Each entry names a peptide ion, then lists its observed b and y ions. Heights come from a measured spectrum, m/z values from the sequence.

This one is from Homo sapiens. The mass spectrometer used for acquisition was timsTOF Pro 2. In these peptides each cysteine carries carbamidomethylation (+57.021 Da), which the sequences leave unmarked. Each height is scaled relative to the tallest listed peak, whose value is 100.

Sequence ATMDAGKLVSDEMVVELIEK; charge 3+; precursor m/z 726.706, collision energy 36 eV
276.155 | 60 (y2+)
389.239 | 69 (y3+)
415.255 | 100 (y7++)
419.159 | 32 (b4+)
490.197 | 38 (b5+)
502.324 | 29 (y4+)
545.266 | 63 (b11++)
609.787 | 59 (b12++)
631.366 | 55 (y5+)
646.326 | 43 (y11++)
675.307 | 82 (b13++)
730.435 | 64 (y6+)
774.376 | 71 (b15++)
788.397 | 34 (b8+)
829.503 | 23 (y7+)
880.479 | 81 (y16++)
937.993 | 33 (y17++)
960.543 | 63 (y8+)
974.498 | 50 (b10+)
1003.513 | 41 (y18++)
1016.503 | 43 (b19++)
1089.525 | 38 (b11+)
1089.586 | 52 (y9+)
1204.613 | 17 (y10+)
1218.567 | 22 (b12+)
1291.645 | 43 (y11+)
1349.608 | 25 (b13+)

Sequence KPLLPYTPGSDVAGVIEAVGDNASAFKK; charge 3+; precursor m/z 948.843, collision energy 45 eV
275.208 | 64 (y2+)
339.239 | 45 (b3+)
383.216 | 54 (y7++)
422.276 | 18 (y3+)
452.323 | 37 (b4+)
580.345 | 38 (y5+)
585.314 | 98 (b11++)
618.815 | 51 (y12++)
634.848 | 50 (b12++)
651.382 | 61 (y6+)
670.366 | 43 (b13++)
675.357 | 34 (y13++)
698.877 | 45 (b14++)
712.439 | 45 (b6+)
748.411 | 82 (b15++)
765.425 | 70 (y7+)
788.920 | 55 (y16++)
804.953 | 35 (b16++)
813.487 | 35 (b7+)
869.475 | 23 (b17++)
880.452 | 33 (y8+)
937.474 | 100 (y9+)
939.484 | 45 (y19++)
1016.521 | 27 (y21++)
1036.542 | 14 (y10+)
1107.579 | 24 (y11+)
1133.092 | 34 (b23++)
1169.620 | 41 (b11+)
1197.103 | 26 (y24++)
1236.622 | 29 (y12+)
1268.688 | 46 (b12+)
1310.187 | 45 (y26++)
1339.726 | 41 (b13+)
1349.706 | 22 (y13+)
1349.708 | 7 (b27++)
1396.747 | 33 (b14+)
1495.816 | 10 (b15+)
1505.796 | 15 (y15+)

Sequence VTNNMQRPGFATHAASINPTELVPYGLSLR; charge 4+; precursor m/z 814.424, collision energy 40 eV
375.235 | 24 (y3+)
403.232 | 24 (y7++)
545.341 | 21 (y5+)
708.404 | 33 (y6+)
805.457 | 100 (y7+)
842.405 | 9 (b16++)
844.409 | 13 (b7+)
904.525 | 20 (y8+)
955.968 | 27 (b18++)
1017.609 | 23 (y9+)
1119.540 | 48 (b21++)
1146.652 | 13 (y10+)
1176.082 | 30 (b22++)
1247.699 | 15 (y11+)

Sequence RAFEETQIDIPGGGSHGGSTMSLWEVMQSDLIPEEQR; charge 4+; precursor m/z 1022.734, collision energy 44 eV
432.220 | 58 (y3+)
658.315 | 100 (y5+)
862.405 | 49 (b7+)
999.511 | 46 (y8+)
1086.543 | 22 (y9+)
1165.047 | 44 (b23++)
1203.600 | 39 (b10+)
1214.601 | 45 (y10+)
1258.087 | 83 (b24++)

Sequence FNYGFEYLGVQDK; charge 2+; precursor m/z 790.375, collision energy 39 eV
262.119 | 43 (b2+)
390.198 | 47 (y3+)
425.182 | 46 (b3+)
482.203 | 47 (b4+)
489.267 | 37 (y4+)
546.288 | 65 (y5+)
659.372 | 100 (y6+)
758.314 | 18 (b6+)
822.436 | 38 (y7+)
951.478 | 18 (y8+)
1098.547 | 40 (y9+)
1155.568 | 75 (y10+)
1318.610 | 16 (b11+)
1318.631 | 51 (y11+)
1432.674 | 35 (y12+)
1433.637 | 65 (b12+)

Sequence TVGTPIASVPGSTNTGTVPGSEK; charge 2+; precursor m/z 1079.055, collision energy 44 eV
276.155 | 65 (y2+)
456.245 | 12 (b5+)
517.262 | 62 (y5+)
569.329 | 43 (b6+)
616.330 | 35 (y6+)
727.398 | 28 (b8+)
774.399 | 57 (y8+)
826.467 | 100 (b9+)
1090.537 | 52 (y11+)
1331.644 | 25 (y14+)
1383.711 | 9 (b15+)
1430.712 | 21 (y15+)
1640.849 | 26 (b18+)

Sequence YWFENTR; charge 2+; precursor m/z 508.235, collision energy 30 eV
350.150 | 13 (b2+)
390.210 | 16 (y3+)
519.252 | 31 (y4+)
666.321 | 100 (y5+)
852.400 | 21 (y6+)

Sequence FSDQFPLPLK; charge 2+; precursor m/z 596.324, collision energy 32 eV
350.135 | 54 (b3+)
357.250 | 66 (y3+)
470.334 | 38 (y4+)
478.193 | 30 (b4+)
567.386 | 100 (y5+)
625.262 | 44 (b5+)
714.455 | 46 (y6+)
722.314 | 28 (b6+)
835.398 | 60 (b7+)
842.513 | 31 (y7+)
957.540 | 54 (y8+)
1044.572 | 44 (y9+)
1045.535 | 44 (b9+)

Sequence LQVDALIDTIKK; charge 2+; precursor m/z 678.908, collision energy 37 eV
242.150 | 63 (b2+)
341.218 | 42 (b3+)
456.245 | 79 (b4+)
489.340 | 56 (y4+)
604.366 | 100 (y5+)
640.366 | 66 (b6+)
717.451 | 47 (y6+)
830.535 | 56 (y7+)
901.572 | 70 (y8+)
1016.599 | 56 (y9+)
1115.667 | 79 (y10+)

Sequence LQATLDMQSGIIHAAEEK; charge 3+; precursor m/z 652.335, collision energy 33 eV
242.150 | 77 (b2+)
276.155 | 53 (y2+)
313.187 | 69 (b3+)
414.235 | 71 (b4+)
476.235 | 64 (y4+)
527.780 | 95 (y10++)
547.272 | 24 (y5+)
642.346 | 73 (b6+)
657.330 | 97 (y12++)
684.331 | 48 (y6+)
714.843 | 76 (y13++)
771.385 | 91 (y14++)
773.386 | 67 (b7+)
797.415 | 56 (y7+)
821.909 | 85 (y15++)
857.427 | 79 (y16++)
904.946 | 100 (b17++)
967.521 | 54 (y9+)
1054.553 | 88 (y10+)
1428.679 | 58 (y13+)